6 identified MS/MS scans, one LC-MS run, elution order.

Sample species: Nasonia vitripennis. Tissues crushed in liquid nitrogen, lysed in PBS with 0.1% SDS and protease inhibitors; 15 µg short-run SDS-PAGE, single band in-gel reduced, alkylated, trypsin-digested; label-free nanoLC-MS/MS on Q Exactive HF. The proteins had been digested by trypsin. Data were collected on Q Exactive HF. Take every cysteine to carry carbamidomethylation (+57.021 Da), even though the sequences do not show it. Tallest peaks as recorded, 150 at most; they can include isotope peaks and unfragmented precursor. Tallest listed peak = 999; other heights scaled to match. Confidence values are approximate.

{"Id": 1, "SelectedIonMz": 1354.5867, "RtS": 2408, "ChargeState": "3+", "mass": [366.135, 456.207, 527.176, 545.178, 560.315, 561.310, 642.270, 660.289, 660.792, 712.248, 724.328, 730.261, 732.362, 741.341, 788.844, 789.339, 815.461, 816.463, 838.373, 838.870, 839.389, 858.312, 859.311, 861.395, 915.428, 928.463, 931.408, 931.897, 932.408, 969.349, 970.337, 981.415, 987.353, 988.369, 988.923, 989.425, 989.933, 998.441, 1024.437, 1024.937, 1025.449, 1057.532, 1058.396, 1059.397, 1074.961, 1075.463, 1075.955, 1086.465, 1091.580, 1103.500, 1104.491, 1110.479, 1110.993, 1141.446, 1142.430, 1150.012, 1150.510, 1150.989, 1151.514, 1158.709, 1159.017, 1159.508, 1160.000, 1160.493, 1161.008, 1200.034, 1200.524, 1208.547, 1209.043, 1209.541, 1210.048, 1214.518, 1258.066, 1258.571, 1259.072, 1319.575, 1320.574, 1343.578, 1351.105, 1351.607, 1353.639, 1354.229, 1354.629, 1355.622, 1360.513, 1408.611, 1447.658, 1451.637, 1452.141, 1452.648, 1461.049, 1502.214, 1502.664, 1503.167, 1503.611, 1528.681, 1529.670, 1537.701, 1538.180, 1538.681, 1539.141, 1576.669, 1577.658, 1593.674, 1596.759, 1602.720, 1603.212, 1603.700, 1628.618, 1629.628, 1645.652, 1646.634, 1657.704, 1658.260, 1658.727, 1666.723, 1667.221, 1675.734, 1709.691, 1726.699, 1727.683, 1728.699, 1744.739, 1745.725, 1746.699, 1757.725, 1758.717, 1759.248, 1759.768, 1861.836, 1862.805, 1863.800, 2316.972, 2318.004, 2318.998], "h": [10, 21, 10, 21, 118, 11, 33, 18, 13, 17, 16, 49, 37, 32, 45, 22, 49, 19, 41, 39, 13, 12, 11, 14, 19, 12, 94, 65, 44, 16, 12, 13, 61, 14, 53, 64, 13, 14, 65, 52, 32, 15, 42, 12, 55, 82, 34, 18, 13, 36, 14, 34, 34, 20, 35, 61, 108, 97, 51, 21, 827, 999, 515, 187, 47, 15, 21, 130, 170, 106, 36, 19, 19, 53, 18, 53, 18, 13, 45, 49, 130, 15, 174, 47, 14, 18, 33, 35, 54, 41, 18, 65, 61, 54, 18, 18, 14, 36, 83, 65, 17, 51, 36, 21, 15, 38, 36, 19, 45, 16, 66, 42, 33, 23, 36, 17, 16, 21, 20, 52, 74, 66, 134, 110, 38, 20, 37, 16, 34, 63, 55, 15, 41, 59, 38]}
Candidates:
1. AGGEDDGQQEATSN[+0.9840]GEVVPATADGEVEQSENQEGDQREK: very likely
Elemental formula: C159H249N49O76; Monoisotopic mass: 4060.7126 Da; Protein's organism: Nasonia vitripennis; Order taken from the database: A1-D6, G7-Q8, T12-S13, G15-E16, G24-E25, S29-E30, N31-Q32, G34-D35, Q36-K39
Annotation:
- PATAD internal, 456.207
- b6-H2O, 527.176
- b6, 545.178
- y4, 560.315
- y11++, 660.289
- y11++ iso1, 660.792
- b8-H2O, 712.248
- y12++, 724.328
- b8, 730.261
- y6, 732.362
- y13++, 788.844
- y13++ iso1, 789.339
- y14++, 838.373
- y14++ iso1, 838.870
- b9, 858.312
- b9 iso1, 859.311
- y7, 861.395
- y16++, 931.408
- b10-H2O, 969.349
- b10-NH3, 970.337
- b10, 987.353
- y17++, 988.923
- y17++ iso1, 989.425
- y17++ iso2, 989.933
- y18++, 1024.437
- y18++ iso1, 1024.937
- b11, 1058.396
- b11 iso1, 1059.397
- y19++, 1074.961
- y19++ iso1, 1075.463
- y9-NH3, 1086.465
- y9, 1103.500
- y20++, 1110.479
- b12-H2O, 1141.446
- b12-NH3, 1142.430
- y21-H2O++, 1150.012
- y21-NH3++, 1150.510
- y21++, 1159.017
- y21++ iso1, 1159.508
- y21++ iso2, 1160.000
- y21++ iso3, 1160.493
- y22-NH3++, 1200.034
- y22++, 1208.547
- y22++ iso1, 1209.043
- y22++ iso2, 1209.541
- y22++ iso3, 1210.048
- y10-H2O, 1214.518
- y23++, 1258.066
- y23++ iso1, 1258.571
- y23++ iso2, 1259.072
- y11, 1319.575
- y11 iso1, 1320.574
- y25++, 1351.105
- y25++ iso1, 1351.607
- y26++, 1408.611
- y12, 1447.658
- y28++, 1502.664
- y28++ iso1, 1503.167
- y29++, 1538.180
- y29++ iso1, 1538.681
- y13, 1576.669
- y30-H2O++, 1593.674
- y30++, 1602.720
- y30++ iso1, 1603.212
- b17-H2O, 1628.618
- b17-H2O iso1, 1629.628
- b17, 1646.634
- y31-H2O++, 1657.704
- y31++, 1666.723
- y31++ iso1, 1667.221
- y14, 1675.734
- b18-H2O, 1727.683
- b18-H2O iso1, 1728.699
- y33++, 1759.248
- y16, 1861.836
- y21, 2316.972

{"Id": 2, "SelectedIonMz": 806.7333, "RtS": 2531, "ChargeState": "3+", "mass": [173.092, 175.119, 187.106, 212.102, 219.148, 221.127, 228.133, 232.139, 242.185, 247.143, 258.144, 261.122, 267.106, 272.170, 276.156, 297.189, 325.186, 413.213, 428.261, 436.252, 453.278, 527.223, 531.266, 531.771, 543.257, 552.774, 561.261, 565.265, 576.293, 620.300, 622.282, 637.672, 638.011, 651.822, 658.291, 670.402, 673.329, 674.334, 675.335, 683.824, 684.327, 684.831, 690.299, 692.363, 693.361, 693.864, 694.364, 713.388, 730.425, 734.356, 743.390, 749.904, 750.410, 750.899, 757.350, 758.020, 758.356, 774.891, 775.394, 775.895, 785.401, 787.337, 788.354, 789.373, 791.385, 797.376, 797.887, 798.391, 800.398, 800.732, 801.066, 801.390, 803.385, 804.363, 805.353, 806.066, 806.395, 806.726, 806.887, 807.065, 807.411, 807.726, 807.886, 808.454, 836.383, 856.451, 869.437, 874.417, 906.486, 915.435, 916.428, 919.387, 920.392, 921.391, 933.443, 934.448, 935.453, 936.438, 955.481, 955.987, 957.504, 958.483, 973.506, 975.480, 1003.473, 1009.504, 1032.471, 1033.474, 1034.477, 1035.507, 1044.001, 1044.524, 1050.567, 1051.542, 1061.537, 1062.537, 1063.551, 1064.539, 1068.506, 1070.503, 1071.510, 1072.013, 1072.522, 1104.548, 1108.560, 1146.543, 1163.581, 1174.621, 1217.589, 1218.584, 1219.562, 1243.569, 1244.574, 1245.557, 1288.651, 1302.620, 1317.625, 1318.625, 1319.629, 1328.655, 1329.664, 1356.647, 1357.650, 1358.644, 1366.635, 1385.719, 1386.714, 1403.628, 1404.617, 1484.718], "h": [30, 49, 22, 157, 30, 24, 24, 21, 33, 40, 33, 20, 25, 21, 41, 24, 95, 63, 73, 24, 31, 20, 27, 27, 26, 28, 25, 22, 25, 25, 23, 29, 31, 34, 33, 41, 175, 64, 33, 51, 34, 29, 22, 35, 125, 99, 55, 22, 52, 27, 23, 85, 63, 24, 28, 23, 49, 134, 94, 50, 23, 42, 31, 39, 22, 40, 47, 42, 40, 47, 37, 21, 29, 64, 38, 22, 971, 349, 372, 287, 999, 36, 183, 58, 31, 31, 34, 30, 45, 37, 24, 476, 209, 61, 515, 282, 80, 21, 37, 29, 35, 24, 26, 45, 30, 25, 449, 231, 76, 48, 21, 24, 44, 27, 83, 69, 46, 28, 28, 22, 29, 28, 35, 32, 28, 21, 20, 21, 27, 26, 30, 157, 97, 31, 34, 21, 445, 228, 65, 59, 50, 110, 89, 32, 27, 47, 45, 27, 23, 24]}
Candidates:
1. AAFRNEDDIPNIKPYPYHEK picked at isotope +1: near certain
Elemental formula: C110H161N29O33; Monoisotopic mass: 2416.1812 Da; Protein's organism: Nasonia vitripennis; Order taken from the database: A1-D7, P16-Y17, E19-K20
Annotation:
- PN internal, 212.102
- NI internal, 228.133
- IK internal, 242.185
- y2-H2O, 258.144
- PY internal, 261.122
- HE internal, 267.106
- y2, 276.156
- IPN internal, 325.186
- y3, 413.213
- PNIK internal, 453.278
- PYHE internal, 527.223
- y8++, 531.266
- y8++ iso1, 531.771
- b10++, 565.265
- b11++, 622.282
- y5, 673.329
- y5 iso1, 674.334
- y5 iso2, 675.335
- y11++, 693.361
- y11++ iso1, 693.864
- y11++ iso2, 694.364
- b13-NH3++, 734.356
- y12++, 749.904
- y12++ iso1, 750.410
- b7-NH3, 787.337
- p-H2O+++, 800.398
- p-H2O+++ iso1, 800.732
- p-H2O+++ iso2, 801.066
- b7, 804.363
- p+++, 806.395
- p+++ iso1, 806.726
- p+++ iso2, 807.065
- y6, 836.383
- y7-H2O, 915.435
- b8, 919.387
- b8 iso1, 920.392
- b8 iso2, 921.391
- y7, 933.443
- y7 iso1, 934.448
- y7 iso2, 935.453
- b9, 1032.471
- b9 iso1, 1033.474
- b9 iso2, 1034.477
- y8, 1061.537
- y8 iso1, 1062.537
- b18++, 1071.510
- b18++ iso1, 1072.013
- b18++ iso2, 1072.522
- y9, 1174.621
- b11, 1243.569
- b11 iso1, 1244.574
- y10, 1288.651
- a12, 1328.655
- a12 iso1, 1329.664
- b12, 1356.647
- b12 iso1, 1357.650
- b12 iso2, 1358.644
- y11, 1385.719
- y11 iso1, 1386.714

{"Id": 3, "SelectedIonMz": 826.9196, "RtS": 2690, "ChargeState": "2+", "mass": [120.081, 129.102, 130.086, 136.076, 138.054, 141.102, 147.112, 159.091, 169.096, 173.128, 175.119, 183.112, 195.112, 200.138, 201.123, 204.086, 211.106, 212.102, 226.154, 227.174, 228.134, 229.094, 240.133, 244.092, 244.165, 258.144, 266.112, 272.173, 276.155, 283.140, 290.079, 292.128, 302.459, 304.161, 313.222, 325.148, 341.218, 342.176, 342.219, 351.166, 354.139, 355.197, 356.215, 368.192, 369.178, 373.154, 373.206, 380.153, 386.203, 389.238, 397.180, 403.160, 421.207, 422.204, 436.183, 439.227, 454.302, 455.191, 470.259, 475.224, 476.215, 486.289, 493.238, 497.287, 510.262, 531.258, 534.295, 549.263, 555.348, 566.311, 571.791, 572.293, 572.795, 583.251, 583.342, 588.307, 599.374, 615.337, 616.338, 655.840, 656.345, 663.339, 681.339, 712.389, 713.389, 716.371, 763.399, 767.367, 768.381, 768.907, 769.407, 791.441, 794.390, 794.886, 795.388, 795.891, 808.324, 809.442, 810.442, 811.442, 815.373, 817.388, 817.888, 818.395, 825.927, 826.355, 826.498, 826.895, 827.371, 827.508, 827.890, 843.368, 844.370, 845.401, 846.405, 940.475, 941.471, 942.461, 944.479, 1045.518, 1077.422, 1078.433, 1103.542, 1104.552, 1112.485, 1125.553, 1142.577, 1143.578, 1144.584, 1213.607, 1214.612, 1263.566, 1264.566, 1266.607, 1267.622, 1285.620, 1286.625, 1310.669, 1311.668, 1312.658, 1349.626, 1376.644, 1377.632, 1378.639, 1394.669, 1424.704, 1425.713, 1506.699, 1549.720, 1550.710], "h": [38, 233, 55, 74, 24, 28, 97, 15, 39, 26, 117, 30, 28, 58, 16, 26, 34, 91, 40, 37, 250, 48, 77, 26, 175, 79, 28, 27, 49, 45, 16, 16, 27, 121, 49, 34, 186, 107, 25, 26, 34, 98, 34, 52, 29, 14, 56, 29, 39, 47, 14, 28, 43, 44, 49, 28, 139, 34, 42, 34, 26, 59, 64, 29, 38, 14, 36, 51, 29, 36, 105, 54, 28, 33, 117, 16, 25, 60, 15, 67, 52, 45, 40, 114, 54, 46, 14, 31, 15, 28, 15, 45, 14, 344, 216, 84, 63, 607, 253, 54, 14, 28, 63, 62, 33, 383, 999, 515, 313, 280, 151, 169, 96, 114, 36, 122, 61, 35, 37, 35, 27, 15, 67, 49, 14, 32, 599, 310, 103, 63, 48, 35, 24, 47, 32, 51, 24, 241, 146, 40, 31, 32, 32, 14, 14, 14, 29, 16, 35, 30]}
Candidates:
1. INNPAPTVEQINADR picked at isotope +1: near certain
Elemental formula: C69H114N22O25; Monoisotopic mass: 1650.8325 Da; Protein's organism: Nasonia vitripennis; Order taken from the database: I1-N2, N12-D14
Annotation:
- y1, 175.119
- a2, 200.138
- b2-NH3, 211.106
- b2, 228.134
- NPA internal, 283.140
- b3-NH3, 325.148
- b3, 342.176
- NNPA internal, 397.180
- b4-NH3, 422.204
- b4, 439.227
- VEQI internal, 470.259
- y4, 475.224
- b5-NH3, 493.238
- b5, 510.262
- y10++, 571.791
- y10++ iso1, 572.293
- y10++ iso2, 572.795
- y5, 588.307
- y12++, 655.840
- y12++ iso1, 656.345
- y6, 716.371
- y7, 845.401
- y7 iso1, 846.405
- y8, 944.479
- y9, 1045.518
- y10-NH3, 1125.553
- y10, 1142.577
- y10 iso1, 1143.578
- y10 iso2, 1144.584
- y11, 1213.607
- y11 iso1, 1214.612
- y12, 1310.669
- y12 iso1, 1311.668
- y13, 1424.704
- y13 iso1, 1425.713

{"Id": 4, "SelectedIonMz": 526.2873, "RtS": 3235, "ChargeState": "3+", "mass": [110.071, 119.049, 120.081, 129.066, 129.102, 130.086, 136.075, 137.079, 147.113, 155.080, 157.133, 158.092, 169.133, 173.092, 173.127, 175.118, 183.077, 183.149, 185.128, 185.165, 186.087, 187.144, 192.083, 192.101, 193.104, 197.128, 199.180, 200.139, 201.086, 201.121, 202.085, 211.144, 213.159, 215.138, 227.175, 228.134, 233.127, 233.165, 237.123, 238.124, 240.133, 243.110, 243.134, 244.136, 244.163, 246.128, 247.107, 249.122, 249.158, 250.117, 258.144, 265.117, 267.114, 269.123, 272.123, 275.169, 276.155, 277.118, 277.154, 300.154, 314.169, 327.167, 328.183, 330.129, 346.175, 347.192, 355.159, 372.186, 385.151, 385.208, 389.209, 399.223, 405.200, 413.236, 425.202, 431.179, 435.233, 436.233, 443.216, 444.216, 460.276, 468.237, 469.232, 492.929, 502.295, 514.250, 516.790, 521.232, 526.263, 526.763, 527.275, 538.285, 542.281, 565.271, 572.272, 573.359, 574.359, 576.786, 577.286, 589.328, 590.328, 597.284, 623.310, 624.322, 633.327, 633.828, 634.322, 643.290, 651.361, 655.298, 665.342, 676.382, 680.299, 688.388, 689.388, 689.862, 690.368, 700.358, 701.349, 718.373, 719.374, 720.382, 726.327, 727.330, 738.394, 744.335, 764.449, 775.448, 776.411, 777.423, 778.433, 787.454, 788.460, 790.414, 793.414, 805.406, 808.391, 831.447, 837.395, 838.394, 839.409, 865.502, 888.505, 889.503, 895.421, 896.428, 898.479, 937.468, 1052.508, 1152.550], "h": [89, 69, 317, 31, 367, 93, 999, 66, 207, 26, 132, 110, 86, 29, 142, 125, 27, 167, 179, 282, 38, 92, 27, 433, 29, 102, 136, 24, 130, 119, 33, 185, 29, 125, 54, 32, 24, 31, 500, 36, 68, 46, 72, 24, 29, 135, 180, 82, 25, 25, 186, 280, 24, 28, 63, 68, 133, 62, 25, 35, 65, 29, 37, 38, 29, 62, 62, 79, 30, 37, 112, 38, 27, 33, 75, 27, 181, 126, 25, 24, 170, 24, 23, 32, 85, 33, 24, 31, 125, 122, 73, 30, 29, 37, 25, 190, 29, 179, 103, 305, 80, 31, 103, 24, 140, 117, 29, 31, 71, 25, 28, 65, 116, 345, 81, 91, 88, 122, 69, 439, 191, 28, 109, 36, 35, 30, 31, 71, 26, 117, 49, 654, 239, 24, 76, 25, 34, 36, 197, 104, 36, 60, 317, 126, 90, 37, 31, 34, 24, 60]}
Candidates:
1. VPLITGVSKDEFGGR picked at isotope +2: very likely
Elemental formula: C70H115N19O22; Monoisotopic mass: 1573.8464 Da; Protein's organism: Nasonia vitripennis; Order taken from the database: T5-V7, E11-G14
Annotation:
- immonium F, 120.081
- y1-NH3, 158.092
- a2, 169.133
- y1, 175.118
- b2, 197.128
- y5, 565.271
- y11++, 576.786
- y11++ iso1, 577.286
- y12-H2O++, 624.322
- y12++, 633.327
- y12++ iso1, 633.828
- y6, 680.299
- y13++, 689.862
- y13++ iso1, 690.368
- y14++, 738.394
- y7, 808.391
- y8, 895.421
- y8 iso1, 896.428
- y11, 1152.550

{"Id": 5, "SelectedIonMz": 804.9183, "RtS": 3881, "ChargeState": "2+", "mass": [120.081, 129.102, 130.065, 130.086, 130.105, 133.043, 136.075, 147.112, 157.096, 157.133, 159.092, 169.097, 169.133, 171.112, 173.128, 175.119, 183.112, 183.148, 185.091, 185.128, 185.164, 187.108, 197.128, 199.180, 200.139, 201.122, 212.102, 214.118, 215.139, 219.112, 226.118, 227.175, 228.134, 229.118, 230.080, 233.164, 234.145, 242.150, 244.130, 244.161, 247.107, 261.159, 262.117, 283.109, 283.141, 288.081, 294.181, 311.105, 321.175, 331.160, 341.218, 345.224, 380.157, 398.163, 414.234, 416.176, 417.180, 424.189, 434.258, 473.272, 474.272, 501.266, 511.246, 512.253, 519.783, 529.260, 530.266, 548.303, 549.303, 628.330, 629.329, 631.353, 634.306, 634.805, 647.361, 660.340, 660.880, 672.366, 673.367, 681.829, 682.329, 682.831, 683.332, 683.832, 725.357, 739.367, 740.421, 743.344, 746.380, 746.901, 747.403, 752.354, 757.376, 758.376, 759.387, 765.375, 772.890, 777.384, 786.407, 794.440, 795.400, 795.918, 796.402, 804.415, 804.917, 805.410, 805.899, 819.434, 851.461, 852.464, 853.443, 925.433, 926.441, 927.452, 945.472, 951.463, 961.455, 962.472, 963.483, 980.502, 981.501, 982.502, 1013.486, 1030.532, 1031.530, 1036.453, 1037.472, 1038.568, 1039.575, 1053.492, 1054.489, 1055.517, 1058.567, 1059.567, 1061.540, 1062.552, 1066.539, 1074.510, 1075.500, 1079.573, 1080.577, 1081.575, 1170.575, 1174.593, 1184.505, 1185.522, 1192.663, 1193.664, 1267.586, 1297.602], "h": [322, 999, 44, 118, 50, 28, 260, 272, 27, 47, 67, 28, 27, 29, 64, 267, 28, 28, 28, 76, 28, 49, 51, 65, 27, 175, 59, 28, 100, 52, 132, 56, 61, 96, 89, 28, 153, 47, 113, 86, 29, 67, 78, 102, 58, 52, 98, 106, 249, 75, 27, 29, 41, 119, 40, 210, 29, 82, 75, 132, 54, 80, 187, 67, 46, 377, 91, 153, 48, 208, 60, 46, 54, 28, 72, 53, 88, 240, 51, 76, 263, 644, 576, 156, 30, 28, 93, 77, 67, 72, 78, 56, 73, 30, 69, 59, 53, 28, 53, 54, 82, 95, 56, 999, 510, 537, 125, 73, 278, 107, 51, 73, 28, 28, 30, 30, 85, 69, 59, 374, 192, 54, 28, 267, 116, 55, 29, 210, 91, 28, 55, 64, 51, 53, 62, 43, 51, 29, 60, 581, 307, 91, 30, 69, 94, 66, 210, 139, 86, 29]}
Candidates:
1. DGDKIVEGFVNISSK picked at isotope +1: near certain
Elemental formula: C70H114N18O25; Monoisotopic mass: 1606.8203 Da; Order taken from the database: G2-D3
Annotation:
- immonium F, 120.081
- y1-H2O, 129.102
- y1-NH3, 130.086
- y1-H2O iso1, 130.105
- y1, 147.112
- y2, 234.145
- b3, 288.081
- y3, 321.175
- b4-H2O, 398.163
- GDKI internal, 414.234
- b4, 416.176
- b4 iso1, 417.180
- y4, 434.258
- FVNI internal, 474.272
- a5, 501.266
- b5-H2O, 511.246
- b5-H2O iso1, 512.253
- b5, 529.260
- b5 iso1, 530.266
- y5, 548.303
- y5 iso1, 549.303
- b6, 628.330
- b6 iso1, 629.329
- y6, 647.361
- y12++, 660.880
- b7-H2O, 739.367
- y14++, 746.901
- y14++ iso1, 747.403
- b7, 757.376
- b7 iso1, 758.376
- y7, 794.440
- p-H2O++, 795.400
- p++, 804.415
- p++ iso1, 804.917
- y8, 851.461
- y8 iso1, 852.464
- b9, 961.455
- y9, 980.502
- y9 iso1, 981.501
- y9 iso2, 982.502
- y10, 1079.573
- y10 iso1, 1080.577
- y10 iso2, 1081.575
- y11, 1192.663
- y11 iso1, 1193.664

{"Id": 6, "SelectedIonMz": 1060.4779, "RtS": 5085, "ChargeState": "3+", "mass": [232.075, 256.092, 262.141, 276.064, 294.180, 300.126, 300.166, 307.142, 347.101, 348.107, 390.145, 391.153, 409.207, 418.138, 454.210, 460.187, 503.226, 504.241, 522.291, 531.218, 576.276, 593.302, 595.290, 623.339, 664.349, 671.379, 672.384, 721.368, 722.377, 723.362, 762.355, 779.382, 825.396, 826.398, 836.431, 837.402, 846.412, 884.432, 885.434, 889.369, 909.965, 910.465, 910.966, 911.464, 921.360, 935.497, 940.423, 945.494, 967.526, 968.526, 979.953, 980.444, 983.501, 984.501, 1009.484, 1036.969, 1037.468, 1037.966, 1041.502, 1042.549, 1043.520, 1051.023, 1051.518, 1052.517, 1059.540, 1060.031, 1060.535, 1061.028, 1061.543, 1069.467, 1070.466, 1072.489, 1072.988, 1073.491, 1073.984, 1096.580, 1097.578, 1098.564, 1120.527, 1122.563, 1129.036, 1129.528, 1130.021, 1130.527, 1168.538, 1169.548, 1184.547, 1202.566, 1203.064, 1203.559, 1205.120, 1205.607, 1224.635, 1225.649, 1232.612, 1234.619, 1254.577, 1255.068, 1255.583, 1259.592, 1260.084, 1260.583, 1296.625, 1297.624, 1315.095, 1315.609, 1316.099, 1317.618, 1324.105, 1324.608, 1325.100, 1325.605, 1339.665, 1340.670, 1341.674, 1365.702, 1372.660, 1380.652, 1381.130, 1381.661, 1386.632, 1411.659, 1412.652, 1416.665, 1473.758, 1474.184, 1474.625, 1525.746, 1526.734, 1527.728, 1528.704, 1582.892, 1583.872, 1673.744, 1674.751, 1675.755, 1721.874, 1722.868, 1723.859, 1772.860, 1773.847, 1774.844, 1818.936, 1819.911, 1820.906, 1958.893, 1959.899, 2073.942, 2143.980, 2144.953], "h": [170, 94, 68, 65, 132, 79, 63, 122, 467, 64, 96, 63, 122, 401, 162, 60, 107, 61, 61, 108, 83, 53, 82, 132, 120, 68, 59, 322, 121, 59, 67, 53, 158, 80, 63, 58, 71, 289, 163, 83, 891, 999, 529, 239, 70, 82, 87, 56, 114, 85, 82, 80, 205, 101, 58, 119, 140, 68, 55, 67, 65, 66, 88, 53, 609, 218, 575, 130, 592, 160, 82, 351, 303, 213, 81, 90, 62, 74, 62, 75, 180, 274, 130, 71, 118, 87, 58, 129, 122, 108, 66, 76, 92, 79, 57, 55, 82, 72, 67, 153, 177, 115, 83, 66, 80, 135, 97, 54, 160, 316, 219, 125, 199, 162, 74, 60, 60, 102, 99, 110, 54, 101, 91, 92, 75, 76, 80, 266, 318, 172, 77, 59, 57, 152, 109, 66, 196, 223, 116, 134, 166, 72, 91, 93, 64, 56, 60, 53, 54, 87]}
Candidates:
1. ACDAIENFIANGEVFDDKVEDSDTLFDK picked at isotope +2: very likely
Elemental formula: C137H205N33O52S; Monoisotopic mass: 3176.4132 Da; Protein's organism: Nasonia vitripennis; Order taken from the database: A1-C2, G12-V14, F15-D16, S22-D23, D27-K28
Annotation:
- b2, 232.075
- y2, 262.141
- b3, 347.101
- b3 iso1, 348.107
- a4, 390.145
- y3, 409.207
- b4, 418.138
- CDAI internal, 460.187
- a5, 503.226
- y4, 522.291
- b5, 531.218
- y5, 623.339
- y7, 825.396
- y7 iso1, 826.398
- y8, 940.423
- y17++, 979.953
- y18++, 1036.969
- y18++ iso1, 1037.468
- y18++ iso2, 1037.966
- y9, 1069.467
- y9 iso1, 1070.466
- y19++, 1072.489
- y19++ iso1, 1072.988
- y19++ iso2, 1073.491
- y19++ iso3, 1073.984
- y20-NH3++, 1120.527
- y20++, 1129.036
- y20++ iso1, 1129.528
- y20++ iso2, 1130.021
- y20++ iso3, 1130.527
- y10, 1168.538
- y10 iso1, 1169.548
- y21++, 1202.566
- y21++ iso1, 1203.064
- y21++ iso2, 1203.559
- y22++, 1259.592
- y22++ iso1, 1260.084
- y22++ iso2, 1260.583
- y11, 1296.625
- y11 iso1, 1297.624
- y23-H2O++, 1315.095
- y23++, 1324.105
- y23++ iso1, 1324.608
- y23++ iso2, 1325.100
- y23++ iso3, 1325.605
- y24++, 1380.652
- y12, 1411.659
- y12 iso1, 1412.652
- y14, 1673.744
- y14 iso1, 1674.751
- y14 iso2, 1675.755
- y17, 1958.893
- y17 iso1, 1959.899
- y19, 2143.980